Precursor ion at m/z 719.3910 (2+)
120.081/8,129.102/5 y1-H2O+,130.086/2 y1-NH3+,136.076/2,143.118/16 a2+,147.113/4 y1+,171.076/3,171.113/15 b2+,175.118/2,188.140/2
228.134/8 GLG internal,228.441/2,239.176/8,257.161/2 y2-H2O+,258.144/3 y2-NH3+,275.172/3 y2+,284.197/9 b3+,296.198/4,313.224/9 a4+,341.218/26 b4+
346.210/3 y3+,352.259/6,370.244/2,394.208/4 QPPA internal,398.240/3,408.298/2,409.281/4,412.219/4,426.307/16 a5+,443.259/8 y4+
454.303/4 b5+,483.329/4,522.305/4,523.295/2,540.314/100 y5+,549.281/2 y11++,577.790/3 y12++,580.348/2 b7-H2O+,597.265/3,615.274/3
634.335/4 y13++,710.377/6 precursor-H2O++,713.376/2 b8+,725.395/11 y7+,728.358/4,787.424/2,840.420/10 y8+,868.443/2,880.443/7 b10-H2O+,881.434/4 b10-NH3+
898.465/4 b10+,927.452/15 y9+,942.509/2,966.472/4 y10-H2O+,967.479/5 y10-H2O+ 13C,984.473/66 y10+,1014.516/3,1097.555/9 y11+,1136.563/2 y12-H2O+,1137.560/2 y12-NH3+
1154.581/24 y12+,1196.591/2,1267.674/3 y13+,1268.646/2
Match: GLLGLGSDGQPPAQK - confident, 99%
Mods: none
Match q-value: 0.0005
Organism: Rattus norvegicus
Measured neutral mass: 1436.767 Da
Termini: one end was not made by the enzyme
Order taken from the database: G1-L2, G9-Q10

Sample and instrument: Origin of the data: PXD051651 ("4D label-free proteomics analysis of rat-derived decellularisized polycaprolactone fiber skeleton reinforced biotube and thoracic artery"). The sample material stems from Rattus norvegicus. Experimental condition: material: decellularized polycaprolactone fiber reinforced biotube. Proteins were proteolysed with trypsin. Recorded with HCD fragmentation (instrument: Orbitrap Fusion).